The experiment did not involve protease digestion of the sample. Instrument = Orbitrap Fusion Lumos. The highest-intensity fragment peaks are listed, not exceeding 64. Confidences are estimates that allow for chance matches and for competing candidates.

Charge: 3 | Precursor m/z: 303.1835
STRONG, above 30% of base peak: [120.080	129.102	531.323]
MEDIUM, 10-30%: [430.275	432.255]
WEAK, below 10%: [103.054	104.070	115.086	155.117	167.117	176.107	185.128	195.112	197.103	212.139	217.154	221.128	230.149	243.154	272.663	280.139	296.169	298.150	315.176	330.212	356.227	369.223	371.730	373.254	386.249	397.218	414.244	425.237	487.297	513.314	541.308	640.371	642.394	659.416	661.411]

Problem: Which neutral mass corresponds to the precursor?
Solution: 906.529 Da, found by subtracting 1.00728 from the m/z and multiplying the difference by 3.

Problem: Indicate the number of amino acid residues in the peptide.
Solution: It has 8 residues.

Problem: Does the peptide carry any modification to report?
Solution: None.

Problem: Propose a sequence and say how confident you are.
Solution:
  FTKTGRVV (prob. 99%)

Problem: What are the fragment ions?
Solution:
120.080 imm F
531.323 y5
430.275 y4
315.176 int TGR
513.314 y5-H2O
642.394 y6-NH3
230.149 int TK
659.416 y6
414.244 int TGRV
356.227 y3-NH3
212.139 int TK-H2O
217.154 y2
330.212 y6(2+)
371.730 y7-H2O(2+)
221.128 a2
373.254 y3

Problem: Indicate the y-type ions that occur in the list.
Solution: y2, y3, y4, y5 and y6.

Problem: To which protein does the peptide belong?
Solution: Integrin alpha-5 (ITGA5, P08648, Homo sapiens), residues 213 to 220.

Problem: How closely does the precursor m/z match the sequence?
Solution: Theoretical m/z 303.1835; mass error 0.0 ppm.

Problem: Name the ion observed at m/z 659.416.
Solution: m/z 659.416 is labelled y6, which refers to the last 6 residues (KTGRVV), charge 1+.